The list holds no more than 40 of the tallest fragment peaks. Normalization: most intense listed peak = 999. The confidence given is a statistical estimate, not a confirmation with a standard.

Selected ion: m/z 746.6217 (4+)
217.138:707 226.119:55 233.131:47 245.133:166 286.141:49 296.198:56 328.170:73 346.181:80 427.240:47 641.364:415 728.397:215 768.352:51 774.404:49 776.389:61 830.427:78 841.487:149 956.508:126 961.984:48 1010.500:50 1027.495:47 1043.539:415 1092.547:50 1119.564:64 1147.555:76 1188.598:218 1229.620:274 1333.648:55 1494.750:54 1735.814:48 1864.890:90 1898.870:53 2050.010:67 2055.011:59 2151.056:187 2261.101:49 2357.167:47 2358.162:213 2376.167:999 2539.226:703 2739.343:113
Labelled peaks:
y7: 641.364
y8: 728.397
y9: 841.487
y10: 956.508
y12: 1229.620
y18: 2050.010
y19: 2151.056
y21: 2376.167
y21^2: 1188.598
y22: 2539.226
y24: 2739.343
b2: 245.133
b3: 346.181
y20-H2O: 2261.101
y21-H2O: 2358.162
b3-H2O: 328.170
b4-H2O: 427.240
a2: 217.138
int(PQ): 226.119
Proposed sequence: MLTVYPQTKTYFSH[Carbamidomethyl]W[Oxidation]ADLSPGSGPVK
Chance of being right: 25%
Runners-up: MLTVYP[Oxidation]QTKTYFSH[Carbamidomethyl]WADLSPGSGPVK - 15%
Too few site-determining ions to place the modification firmly.

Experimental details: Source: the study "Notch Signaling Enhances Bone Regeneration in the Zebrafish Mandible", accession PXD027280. Sample: Danio rerio. Recorded for this sample: material: regenerating mandible tissue. Digestion: trypsin. Acquisition instrument: Q Exactive HF. Fragments with a clear isotope pattern were recalculated as singly charged ions.